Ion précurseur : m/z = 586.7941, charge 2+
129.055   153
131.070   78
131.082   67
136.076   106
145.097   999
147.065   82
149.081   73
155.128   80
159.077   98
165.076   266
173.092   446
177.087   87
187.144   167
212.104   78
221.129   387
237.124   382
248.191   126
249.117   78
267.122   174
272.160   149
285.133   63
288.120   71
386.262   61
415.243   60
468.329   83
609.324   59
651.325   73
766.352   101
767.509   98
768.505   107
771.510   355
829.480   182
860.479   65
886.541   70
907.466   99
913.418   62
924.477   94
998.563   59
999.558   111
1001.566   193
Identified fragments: y2 +PK(+4) at 248.191, y5 +VM(ox)D at 609.324, y8 +DSI at 924.477, a2 at 221.129
Plausible peptides:
1) TFDSIVM(ox)DPK(+4) - very weak

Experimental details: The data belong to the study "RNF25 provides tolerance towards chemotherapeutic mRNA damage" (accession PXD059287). Sample origin: Homo sapiens. Sample conditions: strain: HAP1; material: cells; dose: 5 µM; time: 4 hours; extract: diGly (ubiquitin remnant) peptide enrichment. Digestion of the proteins employed trypsin. The measurements used Q Exactive Plus as the mass spectrometer and HCD for fragmentation.